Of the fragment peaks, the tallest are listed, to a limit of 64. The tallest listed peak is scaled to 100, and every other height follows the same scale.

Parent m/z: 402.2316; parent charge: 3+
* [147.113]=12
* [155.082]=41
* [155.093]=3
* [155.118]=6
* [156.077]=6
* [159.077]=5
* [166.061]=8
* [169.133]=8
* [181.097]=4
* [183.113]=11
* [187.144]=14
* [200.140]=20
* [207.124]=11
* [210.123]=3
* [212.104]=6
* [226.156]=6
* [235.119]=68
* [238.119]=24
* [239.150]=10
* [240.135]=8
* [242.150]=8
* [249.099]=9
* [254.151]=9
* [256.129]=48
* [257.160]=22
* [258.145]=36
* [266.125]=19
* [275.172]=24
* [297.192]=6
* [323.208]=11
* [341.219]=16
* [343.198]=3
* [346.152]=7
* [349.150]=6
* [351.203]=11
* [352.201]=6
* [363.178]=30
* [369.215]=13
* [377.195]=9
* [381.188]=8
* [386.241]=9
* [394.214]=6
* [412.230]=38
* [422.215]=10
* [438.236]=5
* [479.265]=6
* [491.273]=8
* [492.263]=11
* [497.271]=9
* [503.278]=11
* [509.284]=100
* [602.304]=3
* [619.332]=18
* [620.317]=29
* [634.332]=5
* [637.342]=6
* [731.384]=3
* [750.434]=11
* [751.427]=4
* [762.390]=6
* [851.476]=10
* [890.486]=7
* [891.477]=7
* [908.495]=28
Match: AKPGTIQPHQK
Confidence: 99%
Chemical formula: C53H89N17O15
Calculated monoisotopic mass: 1203.6724 Da
Error: +0.5 ppm
Intensity explained: 73%
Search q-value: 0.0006
Peptide ends: one end was not made by the enzyme
Order not fixed by the main ion series: A1-K2
Peak assignments:
y(1)	147.113
internal PG	155.082
internal GT	159.077
b(2)-NH3	183.113
b(2)	200.140
internal PH-CO	207.124
internal KP	226.156
internal PH	235.119
internal PGT-H2O	238.119
internal IQ	242.150
internal PGT	256.129
y(2)-H2O	257.160
y(2)-NH3	258.145
internal HQ	266.125
y(2)	275.172
b(3)	297.192
internal TIQ	343.198
internal QPH	363.178
internal PGTI	369.215
y(3)	412.230
b(5)-NH3	438.236
y(4)-H2O	491.273
internal PGTIQ	497.271
y(9)²⁺	503.278
y(4)	509.284
y(5)-NH3	620.317
y(5)	637.342
y(6)	750.434
y(7)	851.476
y(8)-H2O	890.486
y(8)-NH3	891.477
y(8)	908.495

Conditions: Sampled organism(s): Equus caballus. The proteins had been digested by trypsin. Dissociation method: HCD.